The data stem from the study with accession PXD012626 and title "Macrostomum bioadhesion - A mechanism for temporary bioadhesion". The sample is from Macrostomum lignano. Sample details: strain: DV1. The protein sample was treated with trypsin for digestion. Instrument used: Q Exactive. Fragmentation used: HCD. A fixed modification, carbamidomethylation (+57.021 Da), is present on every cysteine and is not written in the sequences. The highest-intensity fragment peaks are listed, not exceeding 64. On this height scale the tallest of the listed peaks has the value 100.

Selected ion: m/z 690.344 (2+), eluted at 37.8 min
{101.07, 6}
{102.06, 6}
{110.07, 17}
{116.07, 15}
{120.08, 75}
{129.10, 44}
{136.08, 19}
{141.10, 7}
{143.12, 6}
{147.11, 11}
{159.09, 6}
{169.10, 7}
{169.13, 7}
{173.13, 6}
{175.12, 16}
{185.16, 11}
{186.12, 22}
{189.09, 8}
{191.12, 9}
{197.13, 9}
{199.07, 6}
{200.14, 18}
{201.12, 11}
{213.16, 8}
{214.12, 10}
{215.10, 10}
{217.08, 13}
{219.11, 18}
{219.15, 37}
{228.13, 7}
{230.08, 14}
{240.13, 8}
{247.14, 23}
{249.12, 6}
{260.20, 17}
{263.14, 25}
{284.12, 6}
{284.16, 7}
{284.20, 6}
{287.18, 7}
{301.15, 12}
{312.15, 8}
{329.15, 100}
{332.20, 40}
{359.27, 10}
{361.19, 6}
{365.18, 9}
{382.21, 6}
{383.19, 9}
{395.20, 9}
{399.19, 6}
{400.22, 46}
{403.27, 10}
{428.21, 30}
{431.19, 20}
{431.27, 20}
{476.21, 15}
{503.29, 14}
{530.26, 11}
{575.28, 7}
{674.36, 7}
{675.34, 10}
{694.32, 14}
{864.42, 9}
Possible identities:
1. VFTDELGN[Deamidated]GLTGR: very low
2. DTLSVGIPSDYGR: very low
More than one sequence is compatible with the scan.
Neutral mass: 1378.673 Da
Ions assigned, assuming the first:
102.06	imm. E
120.08	imm. F
175.12	y1
219.15	a2
247.14	b2
301.15	y6-NH3 2+
503.29	y5
675.34	y7